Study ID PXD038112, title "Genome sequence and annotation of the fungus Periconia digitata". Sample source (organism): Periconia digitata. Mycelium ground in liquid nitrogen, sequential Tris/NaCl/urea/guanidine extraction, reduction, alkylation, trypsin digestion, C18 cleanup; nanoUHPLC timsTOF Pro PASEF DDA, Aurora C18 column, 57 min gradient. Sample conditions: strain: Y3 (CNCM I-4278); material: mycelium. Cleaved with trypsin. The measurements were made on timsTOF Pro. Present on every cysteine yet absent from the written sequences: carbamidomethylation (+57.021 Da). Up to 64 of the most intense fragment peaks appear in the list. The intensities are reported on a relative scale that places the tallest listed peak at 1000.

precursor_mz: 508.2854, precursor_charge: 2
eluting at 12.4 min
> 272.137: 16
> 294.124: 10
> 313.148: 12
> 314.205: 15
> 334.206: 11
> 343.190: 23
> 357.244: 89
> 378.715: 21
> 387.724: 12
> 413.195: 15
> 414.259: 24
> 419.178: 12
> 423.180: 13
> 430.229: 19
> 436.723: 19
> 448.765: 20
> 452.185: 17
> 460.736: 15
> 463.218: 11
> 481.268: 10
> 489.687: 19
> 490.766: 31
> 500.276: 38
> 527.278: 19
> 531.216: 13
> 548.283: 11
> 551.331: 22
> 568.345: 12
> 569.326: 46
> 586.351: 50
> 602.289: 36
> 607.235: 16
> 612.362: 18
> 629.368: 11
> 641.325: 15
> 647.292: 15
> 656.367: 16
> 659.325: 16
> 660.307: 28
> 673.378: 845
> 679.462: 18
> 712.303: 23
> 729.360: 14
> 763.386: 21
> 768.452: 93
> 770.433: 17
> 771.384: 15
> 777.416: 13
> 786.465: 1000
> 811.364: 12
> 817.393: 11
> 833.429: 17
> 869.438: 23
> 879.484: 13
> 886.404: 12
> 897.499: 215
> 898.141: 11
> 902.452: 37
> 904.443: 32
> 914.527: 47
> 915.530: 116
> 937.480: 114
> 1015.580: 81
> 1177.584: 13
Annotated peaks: [(786.47, "y7"), (673.38, "y6"), (897.50, "y8-NH3"), (768.45, "y7-H2O"), (357.24, "y3"), (586.35, "y5"), (914.53, "y8"), (569.33, "y5-NH3"), (343.19, "b3"), (448.77, "y8-H2O 2+"), (430.23, "b4"), (659.33, "b6"), (656.37, "y6-NH3"), (641.33, "b6-H2O"), (413.20, "b4-NH3"), (568.35, "y5-H2O")]
Proposed sequence: TQISQTPLK
Estimated confidence: 99%
Mods: none; Chemical formula: C44H78N12O15; Calculated monoisotopic mass: 1014.5710 Da; Explained intensity: 69%; Bonds covered: 5 of 8; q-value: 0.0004; Taxon: Periconia digitata; Residues whose order the peaks leave open: Q5-T6, P7-K9